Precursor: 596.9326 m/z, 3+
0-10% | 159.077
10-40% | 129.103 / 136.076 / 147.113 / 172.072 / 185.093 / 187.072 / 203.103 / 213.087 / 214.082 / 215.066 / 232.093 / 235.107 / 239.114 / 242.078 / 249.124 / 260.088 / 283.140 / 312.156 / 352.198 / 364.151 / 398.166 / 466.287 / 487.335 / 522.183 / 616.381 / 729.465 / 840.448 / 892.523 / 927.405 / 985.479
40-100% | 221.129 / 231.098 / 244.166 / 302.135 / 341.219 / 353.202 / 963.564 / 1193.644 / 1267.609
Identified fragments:
129.103 → y1-H2O
136.076 → imm Y
147.113 → y1
232.093 → a2
242.078 → b2-H2O
244.166 → y2
260.088 → b2
283.140 → int. PGQ
341.219 → y3
398.166 → int. DPGQ
522.183 → b4
985.479 → y8
1267.609 → y11
Top candidate: [+57.0215]-SDFDPGQDTYQHPPK
ID confidence: 35%

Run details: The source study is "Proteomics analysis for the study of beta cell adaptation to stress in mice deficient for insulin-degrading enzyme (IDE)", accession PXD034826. The sample material stems from Mus musculus. Conditions of this sample: strain: NOD; material: pancreatic islets. Protease: trypsin. Data acquired on timsTOF. These are deconvoluted peaks, so an ion of higher charge, the precursor included, can appear at its 1+ m/z.